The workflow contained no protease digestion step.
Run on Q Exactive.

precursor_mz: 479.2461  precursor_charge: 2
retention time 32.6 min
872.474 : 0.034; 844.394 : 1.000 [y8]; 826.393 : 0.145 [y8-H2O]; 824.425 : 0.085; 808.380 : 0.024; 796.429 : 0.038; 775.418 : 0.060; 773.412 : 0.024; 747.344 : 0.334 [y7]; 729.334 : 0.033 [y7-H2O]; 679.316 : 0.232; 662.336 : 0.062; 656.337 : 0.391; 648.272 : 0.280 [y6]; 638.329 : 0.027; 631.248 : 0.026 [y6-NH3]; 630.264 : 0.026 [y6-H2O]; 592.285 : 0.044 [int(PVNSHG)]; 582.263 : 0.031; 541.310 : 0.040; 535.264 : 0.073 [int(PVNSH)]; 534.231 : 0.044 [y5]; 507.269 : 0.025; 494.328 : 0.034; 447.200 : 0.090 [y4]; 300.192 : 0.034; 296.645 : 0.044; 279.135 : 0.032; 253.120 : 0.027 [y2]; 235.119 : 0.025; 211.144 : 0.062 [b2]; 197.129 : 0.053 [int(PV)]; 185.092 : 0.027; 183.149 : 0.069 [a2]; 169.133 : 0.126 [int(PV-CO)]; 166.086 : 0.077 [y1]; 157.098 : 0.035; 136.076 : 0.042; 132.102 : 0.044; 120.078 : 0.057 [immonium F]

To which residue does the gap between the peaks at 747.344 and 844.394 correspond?
gap=97.050; residue=proline (P); residue mass=97.053

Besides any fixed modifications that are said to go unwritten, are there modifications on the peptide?
No.

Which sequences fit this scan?
LPVNSHGSF
Confidence: 0.99